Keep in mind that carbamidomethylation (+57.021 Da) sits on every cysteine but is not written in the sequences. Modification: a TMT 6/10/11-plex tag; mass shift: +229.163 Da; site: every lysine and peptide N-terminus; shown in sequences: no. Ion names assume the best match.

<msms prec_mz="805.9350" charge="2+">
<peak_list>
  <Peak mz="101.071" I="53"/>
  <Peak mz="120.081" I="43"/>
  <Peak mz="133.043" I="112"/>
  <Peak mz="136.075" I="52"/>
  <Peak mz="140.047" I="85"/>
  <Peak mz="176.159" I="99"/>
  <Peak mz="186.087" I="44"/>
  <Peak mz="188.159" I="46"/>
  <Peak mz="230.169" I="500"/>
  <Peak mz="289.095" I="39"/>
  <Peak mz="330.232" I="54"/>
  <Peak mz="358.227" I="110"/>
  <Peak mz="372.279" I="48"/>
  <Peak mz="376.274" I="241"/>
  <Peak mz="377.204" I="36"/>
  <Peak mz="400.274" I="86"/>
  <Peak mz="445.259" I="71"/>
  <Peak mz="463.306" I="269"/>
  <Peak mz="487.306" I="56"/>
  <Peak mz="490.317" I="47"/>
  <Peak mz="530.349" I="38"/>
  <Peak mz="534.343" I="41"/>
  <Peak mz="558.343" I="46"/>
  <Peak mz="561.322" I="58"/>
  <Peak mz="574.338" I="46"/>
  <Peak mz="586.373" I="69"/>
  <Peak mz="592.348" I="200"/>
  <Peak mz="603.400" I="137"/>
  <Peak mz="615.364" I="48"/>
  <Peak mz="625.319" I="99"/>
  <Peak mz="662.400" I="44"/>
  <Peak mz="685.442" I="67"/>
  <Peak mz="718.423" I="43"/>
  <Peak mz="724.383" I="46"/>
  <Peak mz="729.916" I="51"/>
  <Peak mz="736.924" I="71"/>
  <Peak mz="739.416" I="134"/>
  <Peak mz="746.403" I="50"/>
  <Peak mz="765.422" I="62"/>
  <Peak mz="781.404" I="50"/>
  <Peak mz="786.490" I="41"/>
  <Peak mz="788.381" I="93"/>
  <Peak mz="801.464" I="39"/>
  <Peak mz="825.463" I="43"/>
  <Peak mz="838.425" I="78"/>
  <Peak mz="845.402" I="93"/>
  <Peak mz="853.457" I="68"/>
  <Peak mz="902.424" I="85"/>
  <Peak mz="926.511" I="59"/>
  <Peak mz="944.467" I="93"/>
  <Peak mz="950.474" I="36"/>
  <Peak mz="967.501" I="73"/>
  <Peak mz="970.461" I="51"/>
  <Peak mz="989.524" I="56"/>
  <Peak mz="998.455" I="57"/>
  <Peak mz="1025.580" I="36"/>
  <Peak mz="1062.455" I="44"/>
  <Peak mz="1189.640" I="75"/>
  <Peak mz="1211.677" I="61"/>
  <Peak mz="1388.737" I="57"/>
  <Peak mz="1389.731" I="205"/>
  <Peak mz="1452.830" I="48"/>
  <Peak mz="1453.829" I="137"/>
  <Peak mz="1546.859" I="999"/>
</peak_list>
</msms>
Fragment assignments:
ion	m/z
immonium Q	101.071
intact tag	230.169
a1	330.232
b1	358.227
y1	376.274
b2	445.259
y2	490.317
a3	530.349
b3	558.343
y3-NH3	586.373
y3	603.400
b4	615.364
y4	718.423
b5	746.403
y5-CH4SO	801.464
b7-CH4SO	944.467
y7-CH4SO	989.524
y9-CH4SO	1189.640
What it could be:
1) QSLGMM[Oxidation]DLNK (confidence 95%)
Mass error: -1.2 ppm
Intensity explained: 29%
Bond coverage: 9 of 9
Organism: Nematostella vectensis
Observed mass: 1609.855 Da

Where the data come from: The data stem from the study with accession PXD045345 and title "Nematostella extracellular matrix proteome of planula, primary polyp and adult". Source species: Nematostella vectensis. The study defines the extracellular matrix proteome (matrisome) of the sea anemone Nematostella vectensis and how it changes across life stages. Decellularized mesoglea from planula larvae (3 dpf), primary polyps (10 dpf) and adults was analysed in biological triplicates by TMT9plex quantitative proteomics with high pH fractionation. Conditions of this sample: material: decellularized mesoglea (extracellular matrix). The sample was digested using trypsin. Instrument = Q Exactive.